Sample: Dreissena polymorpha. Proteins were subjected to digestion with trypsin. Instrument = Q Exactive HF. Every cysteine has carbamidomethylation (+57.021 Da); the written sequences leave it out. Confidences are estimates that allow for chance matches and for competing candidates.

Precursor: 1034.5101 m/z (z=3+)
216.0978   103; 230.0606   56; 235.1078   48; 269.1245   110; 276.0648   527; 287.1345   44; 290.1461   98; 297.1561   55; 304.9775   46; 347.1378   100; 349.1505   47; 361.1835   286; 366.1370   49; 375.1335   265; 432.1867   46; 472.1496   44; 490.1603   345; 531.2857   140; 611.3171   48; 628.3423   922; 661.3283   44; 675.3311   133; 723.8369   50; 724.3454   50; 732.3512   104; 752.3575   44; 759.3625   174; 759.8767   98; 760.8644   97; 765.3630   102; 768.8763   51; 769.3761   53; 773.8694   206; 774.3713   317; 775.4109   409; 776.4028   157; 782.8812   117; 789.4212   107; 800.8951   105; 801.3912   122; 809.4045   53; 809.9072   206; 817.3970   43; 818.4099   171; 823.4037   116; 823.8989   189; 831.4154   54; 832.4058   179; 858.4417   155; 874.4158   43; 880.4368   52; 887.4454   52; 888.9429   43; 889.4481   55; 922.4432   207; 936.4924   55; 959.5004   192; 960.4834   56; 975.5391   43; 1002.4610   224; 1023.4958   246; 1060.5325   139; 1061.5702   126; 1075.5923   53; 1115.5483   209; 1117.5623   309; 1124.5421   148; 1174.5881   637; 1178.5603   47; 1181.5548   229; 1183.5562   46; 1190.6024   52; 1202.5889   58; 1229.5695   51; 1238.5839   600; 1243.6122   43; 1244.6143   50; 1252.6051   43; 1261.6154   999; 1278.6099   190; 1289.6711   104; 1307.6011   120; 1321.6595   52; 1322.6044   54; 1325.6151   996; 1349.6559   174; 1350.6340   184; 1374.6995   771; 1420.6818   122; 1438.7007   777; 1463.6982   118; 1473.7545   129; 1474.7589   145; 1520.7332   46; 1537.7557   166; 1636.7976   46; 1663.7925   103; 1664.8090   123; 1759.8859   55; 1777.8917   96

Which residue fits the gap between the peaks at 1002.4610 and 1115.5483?
The spacing of 113.0873 matches leucine or isoleucine (L/I), whose residue mass is 113.0841.

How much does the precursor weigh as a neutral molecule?
(m/z − 1.00728) × 3 = 3100.508 Da.

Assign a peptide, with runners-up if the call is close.
1) CDVDIRKDLYANTVLSGGTTM(+15.99)FPGIADR: 99%

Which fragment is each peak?
| m/z | ion |
|---|---|
| 290.1461 | y2 |
| 361.1835 | y3 |
| 531.2857 | y5 |
| 628.3423 | y6 |
| 775.4109 | y7 |
| 922.4432 | y8 |
| 1023.4958 | y9 |
| 1124.5421 | y10 |
| 1181.5548 | y11 |
| 1238.5839 | y12 |
| 1325.6151 | y13 |
| 1438.7007 | y14 |
| 1537.7557 | y15 |
| 769.3761 | y15++ |
| 276.0648 | b2 |
| 375.1335 | b3 |
| 490.1603 | b4 |
| 887.4454 | b7 |
| 1002.4610 | b8 |
| 1115.5483 | b9 |
| 1278.6099 | b10 |
| 1349.6559 | b11 |
| 675.3311 | b11++ |
| 1463.6982 | b12 |
| 732.3512 | b12++ |
| 782.8812 | b13++ |
| 1663.7925 | b14 |
| 832.4058 | b14++ |
| 888.9429 | b15++ |
| 611.3171 | y6-NH3 |
| 858.4417 | y8-CH4SO |
| 959.5004 | y9-CH4SO |
| 1117.5623 | y11-CH4SO |
| 1174.5881 | y12-CH4SO |
| 1261.6154 | y13-CH4SO |
| 1307.6011 | y13-H2O |
| 1374.6995 | y14-CH4SO |
| 1420.6818 | y14-H2O |
| 1520.7332 | y15-NH3 |
| 760.8644 | y15-NH3++ |
| 472.1496 | b4-H2O |
| 723.8369 | b12-NH3++ |
| 773.8694 | b13-H2O++ |
| 774.3713 | b13-NH3++ |
| 823.4037 | b14-H2O++ |
| 823.8989 | b14-NH3++ |
| 1759.8859 | b15-NH3 |
| 880.4368 | b15-NH3++ |
| 347.1378 | a3 |
| 1321.6595 | a11 |
| 216.0978 | int NT |
| 235.1078 | int YA |
| 269.1245 | int ANT-H2O |
| 287.1345 | int ANT |
| 349.1505 | int YAN |
| 889.4481 | b15++ isotope |
| 1664.8090 | b14 isotope |

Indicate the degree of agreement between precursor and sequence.
theoretical_mz=1034.5059; error=+4.1 ppm.

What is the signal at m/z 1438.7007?
The signal at m/z 1438.7007 corresponds to y14, namely the last 14 residues (LSGGTTMFPGIADR), charge 1+.

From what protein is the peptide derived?
Actin (DPMN_146333, A0A9D4F5N1), residues 373 to 400 (other genes whose proteins hold it: 1).